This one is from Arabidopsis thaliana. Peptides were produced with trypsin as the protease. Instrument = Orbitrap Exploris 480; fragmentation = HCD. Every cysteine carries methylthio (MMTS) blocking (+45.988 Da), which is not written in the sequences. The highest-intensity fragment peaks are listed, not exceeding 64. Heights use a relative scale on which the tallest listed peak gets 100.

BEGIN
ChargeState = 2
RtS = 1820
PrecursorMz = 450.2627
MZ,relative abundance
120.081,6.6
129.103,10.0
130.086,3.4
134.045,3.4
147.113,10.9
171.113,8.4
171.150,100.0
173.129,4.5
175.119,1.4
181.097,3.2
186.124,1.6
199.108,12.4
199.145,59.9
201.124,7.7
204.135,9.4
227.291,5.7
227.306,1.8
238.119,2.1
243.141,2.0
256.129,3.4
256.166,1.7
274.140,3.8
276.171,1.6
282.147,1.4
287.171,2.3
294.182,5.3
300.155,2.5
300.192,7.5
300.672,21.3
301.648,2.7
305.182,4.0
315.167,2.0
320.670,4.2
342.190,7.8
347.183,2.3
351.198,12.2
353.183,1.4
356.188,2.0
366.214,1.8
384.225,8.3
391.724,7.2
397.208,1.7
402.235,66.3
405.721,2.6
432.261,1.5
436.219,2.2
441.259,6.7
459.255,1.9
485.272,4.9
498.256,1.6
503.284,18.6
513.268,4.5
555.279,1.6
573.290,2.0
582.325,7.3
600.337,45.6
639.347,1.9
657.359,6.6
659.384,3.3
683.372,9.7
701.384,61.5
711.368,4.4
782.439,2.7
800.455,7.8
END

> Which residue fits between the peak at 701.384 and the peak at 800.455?
Difference 99.071, in line with valine (V) (residue mass 99.068).

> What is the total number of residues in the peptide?
It has 9 residues.

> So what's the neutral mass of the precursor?
Neutral mass = 2 × (m/z − 1.00728) = 898.511 Da.

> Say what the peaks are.
147.113 y1 +K | 204.135 y2 +G | 305.182 y3 +T | 402.235 y4 +P | 503.284 y5 +T | 600.337 y6 +P | 300.672 y6++ | 701.384 y7 +T | 351.198 y7++ | 800.455 y8 +V | 199.145 b2 +VV | 300.192 b3 +T | 129.103 y1-H2O | 130.086 y1-NH3 | 186.124 y2-H2O | 287.171 y3-H2O | 384.225 y4-H2O | 485.272 y5-H2O | 243.141 y5-H2O++ | 582.325 y6-H2O | 683.372 y7-H2O | 342.190 y7-H2O++ | 782.439 y8-H2O | 391.724 y8-H2O++ | 171.150 a2 | 441.259 parent-H2O++ | 171.113 internal-TP-CO | 173.129 internal-VT-CO | 181.097 internal-TP-H2O | 199.108 internal-TP | 201.124 internal-VT | 238.119 internal-PTG-H2O | 256.129 internal-PTG | 282.147 internal-TPT-H2O | 300.155 internal-TPT | 397.208 internal-TPTP

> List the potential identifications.
#1 VVTPTPTGK (almost certain)